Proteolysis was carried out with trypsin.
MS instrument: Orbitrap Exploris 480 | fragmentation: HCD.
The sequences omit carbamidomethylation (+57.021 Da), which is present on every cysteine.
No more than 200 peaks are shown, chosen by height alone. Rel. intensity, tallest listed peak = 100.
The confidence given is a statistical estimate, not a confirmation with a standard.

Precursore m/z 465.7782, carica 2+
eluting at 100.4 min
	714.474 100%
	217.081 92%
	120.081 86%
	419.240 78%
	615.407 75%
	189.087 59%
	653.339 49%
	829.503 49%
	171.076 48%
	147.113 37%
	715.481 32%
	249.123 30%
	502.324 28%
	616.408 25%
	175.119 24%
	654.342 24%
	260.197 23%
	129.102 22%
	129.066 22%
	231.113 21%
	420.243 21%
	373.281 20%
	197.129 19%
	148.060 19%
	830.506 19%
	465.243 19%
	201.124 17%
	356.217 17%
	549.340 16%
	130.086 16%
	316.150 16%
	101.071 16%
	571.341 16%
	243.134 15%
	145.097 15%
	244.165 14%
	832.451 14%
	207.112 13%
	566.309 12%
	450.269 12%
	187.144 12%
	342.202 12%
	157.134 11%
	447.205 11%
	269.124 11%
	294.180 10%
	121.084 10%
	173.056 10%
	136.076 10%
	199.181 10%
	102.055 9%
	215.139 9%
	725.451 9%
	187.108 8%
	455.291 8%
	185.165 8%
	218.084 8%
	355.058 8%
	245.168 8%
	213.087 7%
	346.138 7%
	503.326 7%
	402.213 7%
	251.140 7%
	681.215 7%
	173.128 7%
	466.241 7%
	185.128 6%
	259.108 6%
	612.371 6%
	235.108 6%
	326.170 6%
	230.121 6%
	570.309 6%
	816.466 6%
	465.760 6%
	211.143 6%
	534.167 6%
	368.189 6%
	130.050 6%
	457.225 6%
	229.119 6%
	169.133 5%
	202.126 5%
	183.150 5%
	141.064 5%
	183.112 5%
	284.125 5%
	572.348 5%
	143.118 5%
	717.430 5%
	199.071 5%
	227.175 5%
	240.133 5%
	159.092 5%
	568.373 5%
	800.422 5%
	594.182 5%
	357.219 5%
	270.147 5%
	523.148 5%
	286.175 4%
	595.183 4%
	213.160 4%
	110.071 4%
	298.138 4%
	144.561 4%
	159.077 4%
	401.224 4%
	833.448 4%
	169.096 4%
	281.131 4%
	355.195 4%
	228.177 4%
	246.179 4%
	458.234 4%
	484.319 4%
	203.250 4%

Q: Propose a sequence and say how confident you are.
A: {"TDVLELLK": "high"}

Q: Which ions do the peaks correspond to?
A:
mz,ion
147.113,y1+
260.197,y2+
373.281,y3+
502.324,y4+
615.407,y5+
714.474,y6+
829.503,y7+
217.081,b2+
316.150,b3+
129.102,y1-H2O+
130.086,y1-NH3+
199.071,b2-H2O+
298.138,b3-H2O+
189.087,a2+
342.202,internal VLE
356.217,internal LEL
102.055,imm E
218.084,b2+ M+1
357.219,internal LEL M+1
503.326,y4+ M+1
616.408,y5+ M+1
715.481,y6+ M+1
830.506,y7+ M+1